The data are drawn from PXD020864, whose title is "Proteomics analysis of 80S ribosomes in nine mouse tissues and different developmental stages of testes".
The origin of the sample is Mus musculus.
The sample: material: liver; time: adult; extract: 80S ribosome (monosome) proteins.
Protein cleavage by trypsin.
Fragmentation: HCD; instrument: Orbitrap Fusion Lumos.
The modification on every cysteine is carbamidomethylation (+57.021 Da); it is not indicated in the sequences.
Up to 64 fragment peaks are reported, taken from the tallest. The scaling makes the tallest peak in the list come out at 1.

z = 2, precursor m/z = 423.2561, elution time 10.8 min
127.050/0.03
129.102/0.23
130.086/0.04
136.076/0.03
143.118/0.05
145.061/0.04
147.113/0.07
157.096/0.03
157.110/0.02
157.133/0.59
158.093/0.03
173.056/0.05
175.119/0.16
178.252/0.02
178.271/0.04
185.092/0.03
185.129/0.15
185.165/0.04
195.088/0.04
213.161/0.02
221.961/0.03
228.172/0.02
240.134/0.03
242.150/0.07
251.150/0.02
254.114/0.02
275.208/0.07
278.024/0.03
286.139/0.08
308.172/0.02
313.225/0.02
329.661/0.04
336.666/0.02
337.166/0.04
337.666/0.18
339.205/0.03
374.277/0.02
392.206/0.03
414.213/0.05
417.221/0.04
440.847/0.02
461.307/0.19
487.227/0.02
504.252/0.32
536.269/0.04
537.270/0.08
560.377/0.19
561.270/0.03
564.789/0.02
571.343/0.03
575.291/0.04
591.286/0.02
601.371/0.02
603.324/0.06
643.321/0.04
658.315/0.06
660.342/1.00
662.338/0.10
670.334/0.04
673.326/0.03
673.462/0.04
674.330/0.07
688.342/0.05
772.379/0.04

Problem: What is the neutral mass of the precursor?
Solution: 844.498 Da, found by subtracting 1.00728 from the m/z and multiplying the difference by 2.

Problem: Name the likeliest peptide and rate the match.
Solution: GDLVSVKK
ID confidence: 99%
Other contenders: none close

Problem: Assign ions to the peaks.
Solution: 147.11 (y(1)), 275.21 (y(2)), 374.28 (y(3)), 461.31 (y(4)), 560.38 (y(5)), 673.46 (y(6)), 173.06 (b(2)), 286.14 (b(3)), 129.10 (y(1)-H2O), 130.09 (y(1)-NH3), 145.06 (a(2))
Likely co-fragmented peptide: AIGVSNQR, 2+, precursor 422.73. Ions: 175.12 (y(1)), 185.13 (b(2)), 242.15 (b(3)), 417.22 (y(3)), 504.25 (y(4)), 603.32 (y(5)), 660.34 (y(6))